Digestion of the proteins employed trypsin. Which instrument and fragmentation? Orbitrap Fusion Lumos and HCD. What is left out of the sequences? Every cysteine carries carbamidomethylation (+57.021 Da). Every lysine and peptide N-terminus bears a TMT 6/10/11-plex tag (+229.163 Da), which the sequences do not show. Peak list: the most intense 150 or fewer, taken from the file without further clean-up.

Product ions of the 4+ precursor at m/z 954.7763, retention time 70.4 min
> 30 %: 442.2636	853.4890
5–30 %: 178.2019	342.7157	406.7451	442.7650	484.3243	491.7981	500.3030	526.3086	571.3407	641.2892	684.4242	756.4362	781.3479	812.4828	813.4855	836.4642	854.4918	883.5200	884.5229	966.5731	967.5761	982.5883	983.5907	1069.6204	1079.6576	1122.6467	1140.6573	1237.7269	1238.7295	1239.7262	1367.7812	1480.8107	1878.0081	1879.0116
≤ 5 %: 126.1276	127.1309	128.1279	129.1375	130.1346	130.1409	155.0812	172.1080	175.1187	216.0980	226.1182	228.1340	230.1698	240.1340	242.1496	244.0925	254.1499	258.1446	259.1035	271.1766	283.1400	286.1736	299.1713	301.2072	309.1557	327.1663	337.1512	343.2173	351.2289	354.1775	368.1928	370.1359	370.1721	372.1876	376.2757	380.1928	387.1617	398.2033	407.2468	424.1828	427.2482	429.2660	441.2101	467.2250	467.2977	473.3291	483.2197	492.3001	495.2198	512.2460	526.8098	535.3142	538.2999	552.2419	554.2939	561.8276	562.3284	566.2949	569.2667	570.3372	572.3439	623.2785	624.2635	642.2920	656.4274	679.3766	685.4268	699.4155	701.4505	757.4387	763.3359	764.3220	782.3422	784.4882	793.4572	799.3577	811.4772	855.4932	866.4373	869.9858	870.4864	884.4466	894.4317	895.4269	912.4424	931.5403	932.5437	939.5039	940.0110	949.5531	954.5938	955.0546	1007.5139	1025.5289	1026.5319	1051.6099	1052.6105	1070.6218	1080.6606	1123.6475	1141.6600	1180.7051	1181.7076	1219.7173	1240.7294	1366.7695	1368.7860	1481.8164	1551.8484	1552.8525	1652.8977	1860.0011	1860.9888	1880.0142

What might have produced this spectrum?
AQAALQAVSAVQSGNLSLPGATANEGTLLPGQSPVLR
Chance of being right: 0.99
Close rivals: -

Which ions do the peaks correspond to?
mz,ion
853.49,y8
883.52,b7
854.49,y8 iso1
571.34,b4
812.48,b6
684.42,b5
966.57,y9
982.59,b8
1237.73,y12
1239.73,b11
1122.65,b10-H2O
1069.62,b9
884.52,b7 iso1
1079.66,y10
500.30,b3
983.59,b8 iso1
967.58,y9 iso1
1238.73,y12 iso1
1140.66,b10
1878.01,y19
756.44,y7
1879.01,y19 iso1
813.49,b6 iso1
484.32,y4
1480.81,y14
1367.78,b12
836.46,y8-NH3
1240.73,b11 iso1
240.13,internal AVS-H2O
242.15,internal LQ
685.43,b5 iso1
175.12,y1
427.25,y8^2+
572.34,b4 iso1
230.17,intact tag
1180.71,y11
327.17,internal PGAT
283.14,internal PGQ
1080.66,y10 iso1
1051.61,b9-H2O
512.25,internal PGATAN
226.12,internal PGA
1481.82,y14 iso1
1366.77,y13
1123.65,b10-H2O iso1
228.13,internal VQ
155.08,internal PG
1070.62,b9 iso1
1551.85,y15
1141.66,b10 iso1
429.27,b2
398.20,internal PGATA
372.19,internal VQSG
370.17,internal PGQS
1368.79,b12 iso1
1860.99,y19-NH3
1552.85,y15 iso1
699.42,y6
784.49,a6
467.30,y4-NH3
656.43,a5
467.23,internal PGQSP
939.50,y19^2+
954.59,a8
757.44,y7 iso1
126.13,reporter
1860.00,y19-H2O
258.14,internal AVS
387.16,internal QSGN
128.13,reporter
1219.72,y12-H2O
1652.90,y16
271.18,y2-NH3
301.21,b1
259.10,internal SGN
244.09,internal NE
216.10,internal QS
940.01,y19^2+ iso1
299.17,internal QAV
1052.61,b9-H2O iso1
130.13,reporter
127.13,reporter
949.55,y9-NH3
130.14,reporter
129.14,reporter
566.29,internal PGQSPV
1880.01,y19 iso2
855.49,y8 iso2
1181.71,y11 iso1